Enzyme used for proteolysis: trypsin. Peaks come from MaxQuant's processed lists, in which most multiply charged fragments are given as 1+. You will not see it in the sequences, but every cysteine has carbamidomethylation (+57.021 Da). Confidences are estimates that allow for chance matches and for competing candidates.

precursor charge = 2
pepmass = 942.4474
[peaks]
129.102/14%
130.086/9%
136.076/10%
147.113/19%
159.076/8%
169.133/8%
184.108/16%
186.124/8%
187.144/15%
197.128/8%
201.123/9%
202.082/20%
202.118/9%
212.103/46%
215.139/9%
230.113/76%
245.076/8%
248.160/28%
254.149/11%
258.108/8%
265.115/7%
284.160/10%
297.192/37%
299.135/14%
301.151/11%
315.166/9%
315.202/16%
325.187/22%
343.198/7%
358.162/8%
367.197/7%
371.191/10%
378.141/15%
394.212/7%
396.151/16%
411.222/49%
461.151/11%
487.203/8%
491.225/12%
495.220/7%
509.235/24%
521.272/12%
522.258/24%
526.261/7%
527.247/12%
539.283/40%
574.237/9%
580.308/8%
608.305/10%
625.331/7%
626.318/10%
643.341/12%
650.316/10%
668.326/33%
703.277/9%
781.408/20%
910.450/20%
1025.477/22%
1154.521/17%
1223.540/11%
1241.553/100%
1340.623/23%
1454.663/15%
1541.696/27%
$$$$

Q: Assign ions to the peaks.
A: 147.113 = y1, 248.160 = y2, 411.222 = y3, 539.283 = y4, 668.326 = y5, 781.408 = y6, 910.450 = y7, 1025.477 = y8, 1154.521 = y9, 1241.553 = y10, 1340.623 = y11, 1454.663 = y12, 1541.696 = y13, 230.113 = b3, 343.198 = b4, 643.341 = b7, 129.102 = y1-H2O, 130.086 = y1-NH3, 521.272 = y4-H2O, 522.258 = y4-NH3, 650.316 = y5-H2O, 1223.540 = y10-H2O, 212.103 = b3-H2O, 325.187 = b4-H2O, 526.261 = b6-H2O, 527.247 = b6-NH3, 625.331 = b7-H2O, 626.318 = b7-NH3, 202.118 = a3, 315.202 = a4, 159.076 = int GT, 187.144 = int TL-CO, 197.128 = int TL-H2O, 201.123 = int LS, 202.082 = int SN, 215.139 = int TL, 245.076 = int ED, 258.108 = int EQ, 301.151 = int SNV, 315.166 = int LSN, 358.162 = int DEL, 371.191 = int LEQ, 461.151 = int SEDE, 487.203 = int EDEL, 136.076 = Imm-Y

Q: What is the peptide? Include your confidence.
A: AGTLSNVSEDELEQYTK (confident, 99%)

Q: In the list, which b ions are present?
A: b3, b4 and b7.